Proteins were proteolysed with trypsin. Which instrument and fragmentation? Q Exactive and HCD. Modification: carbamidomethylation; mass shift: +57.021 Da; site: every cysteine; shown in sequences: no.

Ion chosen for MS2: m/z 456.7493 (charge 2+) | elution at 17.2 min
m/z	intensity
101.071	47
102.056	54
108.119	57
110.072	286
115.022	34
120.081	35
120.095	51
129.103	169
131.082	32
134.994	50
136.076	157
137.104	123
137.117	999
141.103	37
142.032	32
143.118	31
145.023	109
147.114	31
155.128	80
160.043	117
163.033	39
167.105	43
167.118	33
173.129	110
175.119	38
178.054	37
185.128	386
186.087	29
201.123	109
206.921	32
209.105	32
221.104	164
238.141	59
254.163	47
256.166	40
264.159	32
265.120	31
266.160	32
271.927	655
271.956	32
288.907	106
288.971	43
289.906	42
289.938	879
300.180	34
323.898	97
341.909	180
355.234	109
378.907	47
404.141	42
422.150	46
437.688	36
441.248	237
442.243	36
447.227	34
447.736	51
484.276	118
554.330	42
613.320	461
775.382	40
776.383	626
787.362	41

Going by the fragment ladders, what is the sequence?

The precursor's neutral mass is 911.484 Da, given m/z 456.7493 and charge 2+.

y series | from C-terminus | start H2O + H+ (19.018):
y1 185.128: +166.110 = R(+10.01)
y2 256.166: +71.038 = A
y3 355.234: +99.068 = V
y4 484.276: +129.042 = E
y5 613.320: +129.044 = E
y6 776.383: +163.063 = Y
End of the y ladder to MH+: 136.11 = K(+8.01)

The assignment is K[+8.0142]YEEVAR[+10.0083], and calculation gives its mass as 911.483 Da.

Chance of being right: 0.99
Fragment ions: {"immonium E": 102.056, "immonium Y": 136.076, "y1-H2O": 167.118, "y1": 185.128, "y2": 256.166, "b2": 300.180, "y3": 355.234, "y4": 484.276, "y5": 613.320, "y6": 776.383}